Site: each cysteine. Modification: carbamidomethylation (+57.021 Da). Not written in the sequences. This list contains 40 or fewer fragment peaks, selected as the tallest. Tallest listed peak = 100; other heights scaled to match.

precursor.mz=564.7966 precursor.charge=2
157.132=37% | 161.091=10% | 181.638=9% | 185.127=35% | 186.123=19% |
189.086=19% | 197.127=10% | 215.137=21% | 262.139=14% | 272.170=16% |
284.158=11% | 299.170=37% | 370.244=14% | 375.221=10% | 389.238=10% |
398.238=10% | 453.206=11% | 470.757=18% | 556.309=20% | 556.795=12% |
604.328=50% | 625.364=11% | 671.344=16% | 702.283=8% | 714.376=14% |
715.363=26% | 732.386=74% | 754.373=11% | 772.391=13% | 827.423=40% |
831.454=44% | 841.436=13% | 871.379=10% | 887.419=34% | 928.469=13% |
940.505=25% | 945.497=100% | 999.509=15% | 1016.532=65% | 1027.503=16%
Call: STLSDHIIDK
Confidence in the match: confident
Calculated monoisotopic mass: 1127.5823 Da | Precursor mass error: -3.2 ppm | Intensity explained: 18% | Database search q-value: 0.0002 | Protein match: Autophagy-related protein 39 (ATG39, Q06159) | Taxon: Saccharomyces cerevisiae
Ion assignments:
157.132=37% [?] | 161.091=10% [a2] | 181.638=9% [?] | 185.127=35% [?] | 186.123=19% [?] |
189.086=19% [b2] | 197.127=10% [?] | 215.137=21% [?] | 262.139=14% [y2] | 272.170=16% [?] |
284.158=11% [b3-H2O] | 299.170=37% [?] | 370.244=14% [?] | 375.221=10% [y3] | 389.238=10% [?] |
398.238=10% [?] | 453.206=11% [?] | 470.757=18% [y8^2+] | 556.309=20% [?] | 556.795=12% [?] |
604.328=50% [?] | 625.364=11% [y5] | 671.344=16% [?] | 702.283=8% [?] | 714.376=14% [?] |
715.363=26% [?] | 732.386=74% [?] | 754.373=11% [b7] | 772.391=13% [?] | 827.423=40% [y7] |
831.454=44% [?] | 841.436=13% [?] | 871.379=10% [?] | 887.419=34% [?] | 928.469=13% [?] |
940.505=25% [y8] | 945.497=100% [?] | 999.509=15% [?] | 1016.532=65% [?] | 1027.503=16% [?]

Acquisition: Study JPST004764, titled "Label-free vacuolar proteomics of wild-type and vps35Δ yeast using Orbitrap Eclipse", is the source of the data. Taxonomy: Saccharomyces cerevisiae. Vacuole isolation from stationary-phase cells; digestion with the Preomics iST kit; label-free DDA on an Orbitrap Eclipse with FAIMS (-45/-65 V); Proteome Discoverer search against UniProt yeast, 1% FDR. Sample conditions: strain: BY4741; material: isolated vacuoles; genotype: vps35 deletion; time: stationary phase. Proteins were cut into peptides with trypsin. Instrument: Orbitrap Eclipse (fragmentation by HCD).